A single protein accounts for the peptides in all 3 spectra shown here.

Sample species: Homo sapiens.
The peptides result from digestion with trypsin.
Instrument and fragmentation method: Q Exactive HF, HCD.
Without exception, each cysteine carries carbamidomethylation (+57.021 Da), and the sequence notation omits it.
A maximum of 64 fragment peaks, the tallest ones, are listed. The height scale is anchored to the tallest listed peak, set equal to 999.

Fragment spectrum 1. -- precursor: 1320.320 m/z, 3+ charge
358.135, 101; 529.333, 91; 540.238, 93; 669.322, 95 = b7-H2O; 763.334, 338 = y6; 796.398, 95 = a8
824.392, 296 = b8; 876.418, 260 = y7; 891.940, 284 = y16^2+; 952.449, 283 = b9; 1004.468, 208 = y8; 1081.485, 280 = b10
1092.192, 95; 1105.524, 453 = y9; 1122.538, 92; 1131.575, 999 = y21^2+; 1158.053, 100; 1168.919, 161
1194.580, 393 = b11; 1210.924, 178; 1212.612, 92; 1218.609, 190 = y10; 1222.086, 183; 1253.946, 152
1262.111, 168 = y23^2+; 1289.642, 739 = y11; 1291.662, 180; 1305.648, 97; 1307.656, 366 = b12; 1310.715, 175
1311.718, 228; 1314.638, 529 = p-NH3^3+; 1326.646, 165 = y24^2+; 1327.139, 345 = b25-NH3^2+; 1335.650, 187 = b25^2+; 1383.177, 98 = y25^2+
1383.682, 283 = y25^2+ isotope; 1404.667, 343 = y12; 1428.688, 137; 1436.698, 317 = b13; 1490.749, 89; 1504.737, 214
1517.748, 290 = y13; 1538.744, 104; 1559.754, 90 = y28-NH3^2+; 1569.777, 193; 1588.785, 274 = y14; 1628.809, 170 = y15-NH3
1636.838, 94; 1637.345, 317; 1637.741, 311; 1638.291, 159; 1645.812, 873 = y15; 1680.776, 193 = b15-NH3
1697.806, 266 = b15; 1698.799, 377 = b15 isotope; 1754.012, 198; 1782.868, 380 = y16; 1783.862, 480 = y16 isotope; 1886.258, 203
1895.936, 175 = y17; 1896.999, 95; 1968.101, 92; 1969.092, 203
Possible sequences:
* TVEGATQHQELLETCPPTALHGALDALTQLGNCAWR (90%)

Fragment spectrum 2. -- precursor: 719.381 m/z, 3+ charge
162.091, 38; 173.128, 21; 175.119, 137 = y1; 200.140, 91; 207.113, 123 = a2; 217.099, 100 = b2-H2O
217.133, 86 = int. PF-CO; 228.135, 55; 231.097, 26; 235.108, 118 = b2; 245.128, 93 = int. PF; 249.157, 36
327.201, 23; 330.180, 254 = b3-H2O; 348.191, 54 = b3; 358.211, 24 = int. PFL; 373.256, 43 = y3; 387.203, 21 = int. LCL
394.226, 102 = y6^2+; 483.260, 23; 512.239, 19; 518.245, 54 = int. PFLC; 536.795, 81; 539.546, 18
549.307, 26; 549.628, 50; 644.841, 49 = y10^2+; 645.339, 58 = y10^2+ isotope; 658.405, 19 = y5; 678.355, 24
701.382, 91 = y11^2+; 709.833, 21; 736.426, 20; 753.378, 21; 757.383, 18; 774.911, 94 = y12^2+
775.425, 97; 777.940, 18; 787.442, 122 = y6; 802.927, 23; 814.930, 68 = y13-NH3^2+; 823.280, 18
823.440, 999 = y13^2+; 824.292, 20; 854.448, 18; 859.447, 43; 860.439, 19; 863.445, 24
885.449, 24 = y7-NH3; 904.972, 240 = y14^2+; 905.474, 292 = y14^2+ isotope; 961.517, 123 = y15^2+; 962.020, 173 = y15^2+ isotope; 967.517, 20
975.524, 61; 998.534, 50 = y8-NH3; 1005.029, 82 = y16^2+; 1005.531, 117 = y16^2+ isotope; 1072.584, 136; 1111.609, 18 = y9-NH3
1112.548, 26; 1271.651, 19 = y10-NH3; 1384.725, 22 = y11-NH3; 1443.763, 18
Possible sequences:
* FSLYPFLCLLDEREVVR (99%)

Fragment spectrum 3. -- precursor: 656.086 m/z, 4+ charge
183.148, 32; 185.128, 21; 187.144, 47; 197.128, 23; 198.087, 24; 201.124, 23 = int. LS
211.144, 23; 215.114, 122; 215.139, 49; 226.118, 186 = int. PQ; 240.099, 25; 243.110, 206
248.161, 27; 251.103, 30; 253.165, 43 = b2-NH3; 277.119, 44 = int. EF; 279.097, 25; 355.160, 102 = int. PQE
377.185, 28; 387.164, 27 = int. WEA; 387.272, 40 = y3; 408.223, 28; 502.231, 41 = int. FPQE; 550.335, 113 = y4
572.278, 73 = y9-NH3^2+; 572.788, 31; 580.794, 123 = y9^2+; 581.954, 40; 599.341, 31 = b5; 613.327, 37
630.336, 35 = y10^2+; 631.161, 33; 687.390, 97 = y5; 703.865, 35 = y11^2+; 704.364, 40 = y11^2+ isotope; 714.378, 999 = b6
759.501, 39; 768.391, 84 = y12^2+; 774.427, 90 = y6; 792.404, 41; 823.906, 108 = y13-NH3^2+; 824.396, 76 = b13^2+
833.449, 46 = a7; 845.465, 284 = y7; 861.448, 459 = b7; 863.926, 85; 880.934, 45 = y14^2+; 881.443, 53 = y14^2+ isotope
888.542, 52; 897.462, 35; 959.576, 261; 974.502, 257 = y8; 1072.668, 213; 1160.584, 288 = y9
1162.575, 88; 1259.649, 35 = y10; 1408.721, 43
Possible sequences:
* LRELSDFPQEFVWEASHYLVR (99%)

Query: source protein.
DNA-directed RNA polymerase, mitochondrial (POLRMT, O00411).

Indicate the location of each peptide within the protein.
FSLYPFLCLLDEREVVR (465-481), TVEGATQHQELLETCPPTALHGALDALTQLGNCAWR (673-708), LRELSDFPQEFVWEASHYLVR (1014-1034).

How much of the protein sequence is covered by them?
74 out of 1230 residues (6%).